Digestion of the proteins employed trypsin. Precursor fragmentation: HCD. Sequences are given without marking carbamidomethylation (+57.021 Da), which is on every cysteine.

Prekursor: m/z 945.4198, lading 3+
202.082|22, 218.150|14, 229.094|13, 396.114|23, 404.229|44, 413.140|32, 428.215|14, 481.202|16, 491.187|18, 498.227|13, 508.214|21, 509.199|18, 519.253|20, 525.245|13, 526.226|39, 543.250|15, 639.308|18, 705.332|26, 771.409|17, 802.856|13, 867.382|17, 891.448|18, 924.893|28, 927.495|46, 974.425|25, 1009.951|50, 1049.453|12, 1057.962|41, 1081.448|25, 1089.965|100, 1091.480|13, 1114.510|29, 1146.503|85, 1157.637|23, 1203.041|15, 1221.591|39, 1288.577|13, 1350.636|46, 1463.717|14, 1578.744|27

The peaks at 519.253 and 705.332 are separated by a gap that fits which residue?
It works out to 186.079, which fits tryptophan (W) (residue mass 186.079).

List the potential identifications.
  SNGGNLLCAVDESNDHM[Oxidation]LSVWDWAK (confidence 0.99)

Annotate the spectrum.
y18^2+ (1089.965); y19^2+ (1146.503); y17^2+ (1009.951); y3 (404.229); y18-64^2+ (1057.962); b6-17 (526.226); b5-17 (413.140); y19-64^2+ (1114.510); y15^2+ (924.893); y5 (705.332); y18-17^2+ (1081.448); y16^2+ (974.425); b2 (202.082); y4 (519.253); b7-17 (639.308); y14^2+ (867.382); b6 (543.250); y20^2+ (1203.041); y2 (218.150); b6-18 (525.245); y13^2+ (802.856); y22^2+ (1288.577); int NGG (229.094)